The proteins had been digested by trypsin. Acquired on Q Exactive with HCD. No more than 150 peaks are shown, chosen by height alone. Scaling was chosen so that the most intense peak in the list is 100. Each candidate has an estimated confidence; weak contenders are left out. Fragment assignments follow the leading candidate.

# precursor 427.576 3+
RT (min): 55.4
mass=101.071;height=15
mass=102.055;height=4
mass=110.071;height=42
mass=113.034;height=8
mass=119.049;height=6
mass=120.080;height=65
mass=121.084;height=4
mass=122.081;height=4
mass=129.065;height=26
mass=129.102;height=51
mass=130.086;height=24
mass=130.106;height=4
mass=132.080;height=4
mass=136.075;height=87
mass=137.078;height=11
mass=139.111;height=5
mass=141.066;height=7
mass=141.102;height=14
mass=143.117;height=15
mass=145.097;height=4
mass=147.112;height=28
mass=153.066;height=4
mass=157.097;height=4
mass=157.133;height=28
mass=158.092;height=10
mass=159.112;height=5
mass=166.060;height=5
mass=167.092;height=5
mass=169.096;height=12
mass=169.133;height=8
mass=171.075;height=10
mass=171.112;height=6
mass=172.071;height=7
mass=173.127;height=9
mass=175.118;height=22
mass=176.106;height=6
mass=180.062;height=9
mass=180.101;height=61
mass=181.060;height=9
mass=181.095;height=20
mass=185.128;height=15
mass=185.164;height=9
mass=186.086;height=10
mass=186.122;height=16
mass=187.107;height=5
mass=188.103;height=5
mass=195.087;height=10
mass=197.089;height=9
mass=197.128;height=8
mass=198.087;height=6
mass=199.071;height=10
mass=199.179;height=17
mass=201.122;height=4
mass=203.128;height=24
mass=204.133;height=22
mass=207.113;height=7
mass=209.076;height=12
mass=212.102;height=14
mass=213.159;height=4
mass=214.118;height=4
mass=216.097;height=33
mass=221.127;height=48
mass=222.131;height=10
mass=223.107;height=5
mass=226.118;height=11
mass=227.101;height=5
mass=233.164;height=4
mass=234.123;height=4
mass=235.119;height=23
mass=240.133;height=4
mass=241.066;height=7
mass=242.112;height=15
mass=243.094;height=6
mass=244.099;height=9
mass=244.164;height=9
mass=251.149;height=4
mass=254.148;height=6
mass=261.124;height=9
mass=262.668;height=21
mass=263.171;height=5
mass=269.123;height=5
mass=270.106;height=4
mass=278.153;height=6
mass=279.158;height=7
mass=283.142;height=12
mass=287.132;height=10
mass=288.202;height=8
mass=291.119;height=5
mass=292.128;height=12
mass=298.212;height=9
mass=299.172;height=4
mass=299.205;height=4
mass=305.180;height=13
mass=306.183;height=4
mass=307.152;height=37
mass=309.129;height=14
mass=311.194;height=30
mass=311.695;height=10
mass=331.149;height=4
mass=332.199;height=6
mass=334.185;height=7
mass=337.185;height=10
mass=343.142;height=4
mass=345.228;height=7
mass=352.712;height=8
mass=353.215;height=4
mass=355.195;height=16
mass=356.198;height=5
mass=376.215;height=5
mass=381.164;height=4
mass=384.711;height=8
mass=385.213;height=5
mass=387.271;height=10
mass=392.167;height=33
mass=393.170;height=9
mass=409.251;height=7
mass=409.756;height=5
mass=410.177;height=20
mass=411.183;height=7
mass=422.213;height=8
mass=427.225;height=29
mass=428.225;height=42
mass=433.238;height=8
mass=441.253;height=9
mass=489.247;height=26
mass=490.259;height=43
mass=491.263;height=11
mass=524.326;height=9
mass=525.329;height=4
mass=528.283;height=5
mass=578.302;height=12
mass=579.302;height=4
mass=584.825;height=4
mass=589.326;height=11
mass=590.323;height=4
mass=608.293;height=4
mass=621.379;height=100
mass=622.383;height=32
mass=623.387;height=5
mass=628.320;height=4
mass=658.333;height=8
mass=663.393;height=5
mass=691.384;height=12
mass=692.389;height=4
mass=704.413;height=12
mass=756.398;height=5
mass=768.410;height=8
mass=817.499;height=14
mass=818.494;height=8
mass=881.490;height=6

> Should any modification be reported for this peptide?
Yes, specifically oxidation on M6.

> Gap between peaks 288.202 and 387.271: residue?
Taking the difference yields 99.069, in agreement with valine (V), residue mass 99.068.

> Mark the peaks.
- 175.118: y(1)
- 288.202: y(2)
- 387.271: y(3)
- 524.326: y(4)
- 262.668: y(4) 2+
- 621.379: y(5)
- 311.194: y(5) 2+
- 768.410: y(6)
- 384.711: y(6) 2+
- 881.490: y(7)
- 441.253: y(7) 2+
- 332.199: y(8) 3+
- 216.097: b(2)
- 287.132: b(3)
- 158.092: y(1)-NH3
- 704.413: y(6)-CH4SO
- 352.712: y(6)-CH4SO 2+
- 817.499: y(7)-CH4SO
- 409.251: y(7)-CH4SO 2+
- 198.087: b(2)-H2O
- 199.071: b(2)-NH3
- 269.123: b(3)-H2O
- 270.106: b(3)-NH3
- 188.103: a(2)
- 298.212: int(AIL)
- 299.172: int(NAI)
- 334.185: int(PHV)
- 110.071: Imm-H
- 263.171: y(4) 2+ isotope
- 311.695: y(5) 2+ isotope
- 353.215: y(6)-CH4SO 2+ isotope
- 385.213: y(6) 2+ isotope
- 409.756: y(7)-CH4SO 2+ isotope
- 525.329: y(4) isotope
- 622.383: y(5) isotope
- 623.387: y(5) 2nd isotope

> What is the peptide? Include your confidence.
TNAILM[Oxidation]PHVIR (99%)